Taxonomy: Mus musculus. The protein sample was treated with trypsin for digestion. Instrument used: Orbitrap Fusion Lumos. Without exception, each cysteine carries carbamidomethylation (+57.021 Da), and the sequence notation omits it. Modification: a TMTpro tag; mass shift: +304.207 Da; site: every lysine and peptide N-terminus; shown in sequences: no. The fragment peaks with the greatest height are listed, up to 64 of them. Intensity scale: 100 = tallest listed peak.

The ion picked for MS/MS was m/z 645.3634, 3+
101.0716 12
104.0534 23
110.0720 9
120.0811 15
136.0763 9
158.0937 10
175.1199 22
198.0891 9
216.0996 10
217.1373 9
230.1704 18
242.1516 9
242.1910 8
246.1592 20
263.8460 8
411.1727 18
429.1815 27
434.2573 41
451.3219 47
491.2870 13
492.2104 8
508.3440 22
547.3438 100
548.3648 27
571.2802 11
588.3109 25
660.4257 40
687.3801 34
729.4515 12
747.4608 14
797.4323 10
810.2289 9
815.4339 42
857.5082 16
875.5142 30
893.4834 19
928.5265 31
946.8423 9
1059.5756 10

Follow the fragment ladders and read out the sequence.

The neutral mass of the precursor (m/z 645.3634, 3+) is 1933.068 Da.

y ions in order from the C-terminus, measured from water plus a proton (19.018):
y1 175.1199: +156.1021 = R
y2 246.1592: +71.0393 = A
y? 588.3109: +342.1517 = an unread stretch
y? 687.3801: +99.0692 = V
y? 815.4339: +128.0538 = Q
y? 928.5265: +113.0926 = L/I
y? 1059.5756: +131.0491 = M
Remainder from the last y ion to MH+: 874.50 = an unread stretch

b ions in order from the N-terminus, measured from a proton (1.007):
b1 434.2573: +433.2500 = E with the terminal +304.21
b2 547.3438: +113.0865 = L/I
b3 660.4257: +113.0819 = L/I
b4 747.4608: +87.0351 = S
b5 875.5142: +128.0534 = Q

Sequence with mass gaps: ELLSQMLQV[342.1517 Da]AR. Leu and Ile weigh the same, so both are written L.

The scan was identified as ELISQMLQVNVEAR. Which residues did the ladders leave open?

342.1517 Da is NVE, whose residues add up to 342.154.
The whole peptide comes to 1933.063 Da, against 1933.068 measured.

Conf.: 99%
Matched peaks: 101.07 [imm. Q]; 104.05 [imm. M]; 158.09 [y1-NH3]; 175.12 [y1]; 198.09 [internal SQ-H2O]; 216.10 [internal SQ]; 242.15 [internal LQ]; 246.16 [y2]; 434.26 [b1]; 547.34 [b2]; 571.28 [y5-NH3]; 588.31 [y5]; 660.43 [b3]; 687.38 [y6]; 729.45 [b4-H2O]; 747.46 [b4]; 797.43 [y7-H2O]; 815.43 [y7]; 857.51 [b5-H2O]; 875.51 [b5]; 928.53 [y8]; 1059.58 [y9]